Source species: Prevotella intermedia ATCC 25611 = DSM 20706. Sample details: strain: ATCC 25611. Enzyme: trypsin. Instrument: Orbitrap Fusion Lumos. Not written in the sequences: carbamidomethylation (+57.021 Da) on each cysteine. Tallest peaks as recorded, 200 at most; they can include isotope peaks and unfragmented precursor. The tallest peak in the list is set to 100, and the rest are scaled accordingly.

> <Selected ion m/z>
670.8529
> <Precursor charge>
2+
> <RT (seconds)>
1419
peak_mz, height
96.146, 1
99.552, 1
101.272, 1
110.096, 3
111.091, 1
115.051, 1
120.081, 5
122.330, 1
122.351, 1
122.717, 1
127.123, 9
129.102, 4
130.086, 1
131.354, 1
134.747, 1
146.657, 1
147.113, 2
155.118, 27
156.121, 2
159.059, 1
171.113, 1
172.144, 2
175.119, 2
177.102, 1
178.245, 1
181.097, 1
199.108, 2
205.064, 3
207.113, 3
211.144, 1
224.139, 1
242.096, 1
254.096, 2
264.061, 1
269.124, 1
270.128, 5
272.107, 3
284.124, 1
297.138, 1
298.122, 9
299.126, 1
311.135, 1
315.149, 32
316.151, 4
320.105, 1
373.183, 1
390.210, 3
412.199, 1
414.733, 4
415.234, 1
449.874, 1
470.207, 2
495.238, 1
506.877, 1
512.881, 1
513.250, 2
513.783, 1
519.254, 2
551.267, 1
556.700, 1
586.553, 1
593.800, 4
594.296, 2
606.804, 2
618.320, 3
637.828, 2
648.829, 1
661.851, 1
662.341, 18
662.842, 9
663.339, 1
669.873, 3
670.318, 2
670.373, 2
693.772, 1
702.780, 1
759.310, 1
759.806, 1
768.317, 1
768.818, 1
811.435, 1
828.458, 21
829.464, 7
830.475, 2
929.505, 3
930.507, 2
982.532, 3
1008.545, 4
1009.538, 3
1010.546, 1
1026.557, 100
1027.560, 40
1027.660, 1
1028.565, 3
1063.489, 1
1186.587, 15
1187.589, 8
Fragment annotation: 127.123 a1, 155.118 b1, 156.121 b1 isotope, 171.113 int PT-CO, 175.119 y1, 181.097 int PT-H2O, 199.108 int PT, 211.144 int PI, 297.138 b2-H2O, 298.122 b2-NH3, 299.126 b2-NH3 isotope, 315.149 b2, 316.151 b2 isotope, 373.183 y3-NH3, 390.210 y3, 412.199 b3, 414.733 y7^2+, 415.234 y7^2+ isotope, 495.238 b4-H2O, 513.250 b4, 513.783 y9^2+, 519.254 y4, 593.800 y10^2+, 594.296 y10^2+ isotope, 618.320 y5, 661.851 precursor-H2O^2+, 662.341 precursor-NH3^2+, 662.842 precursor-NH3^2+ isotope, 663.339 precursor-NH3^2+ 2nd isotope, 811.435 y7-NH3, 828.458 y7, 829.464 y7 isotope, 830.475 y7 2nd isotope, 929.505 y8, 930.507 y8 isotope, 1008.545 y9-H2O, 1026.557 y9, 1027.560 y9 isotope, 1028.565 y9 2nd isotope, 1186.587 y10, 1187.589 y10 isotope
Putative IDs:
- [Delta:H(2)C(2)]-KCPTPIVENTR: fair, 80%